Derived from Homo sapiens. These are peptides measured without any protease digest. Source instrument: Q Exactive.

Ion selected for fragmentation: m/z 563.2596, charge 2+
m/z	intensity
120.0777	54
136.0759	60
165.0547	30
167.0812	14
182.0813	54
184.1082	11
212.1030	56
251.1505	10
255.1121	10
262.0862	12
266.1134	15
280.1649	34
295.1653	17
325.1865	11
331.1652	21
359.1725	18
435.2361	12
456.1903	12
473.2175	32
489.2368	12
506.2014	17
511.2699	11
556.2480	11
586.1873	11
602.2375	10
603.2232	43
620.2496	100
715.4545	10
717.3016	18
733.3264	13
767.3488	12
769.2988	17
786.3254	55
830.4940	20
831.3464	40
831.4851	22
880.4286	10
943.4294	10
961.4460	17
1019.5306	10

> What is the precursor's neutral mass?
1124.505 Da [(m/z − 1.00728) × 2].

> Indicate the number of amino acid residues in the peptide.
9 residues long.

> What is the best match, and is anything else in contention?
NPFNM(+15.99)PNLY
Confidence in the match: 0.98

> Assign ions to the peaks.
* 136.0759 = imm. Y
* 182.0813 = y1
* 184.1082 = a2
* 212.1030 = b2
* 262.0862 = NM(+15.99) internal
* 295.1653 = y2
* 325.1865 = PNL internal
* 359.1725 = b3
* 456.1903 = b4-NH3
* 473.2175 = b4
* 489.2368 = y4-NH3
* 556.2480 = b5-CH4SO
* 602.2375 = b5-H2O
* 603.2232 = b5-NH3
* 620.2496 = b5
* 717.3016 = b6
* 767.3488 = b7-CH4SO
* 831.3464 = b7
* 880.4286 = b8-CH4SO

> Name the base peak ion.
m/z: 620.2496 | Ion: b5 | Description: the first 5 residues (NPFNM), charge 1+

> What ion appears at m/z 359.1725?
m/z 359.1725 is labelled b3, which refers to the first 3 residues (NPF), charge 1+.

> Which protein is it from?
Stress-induced-phosphoprotein 1 (STIP1, P31948), residues 126 to 134.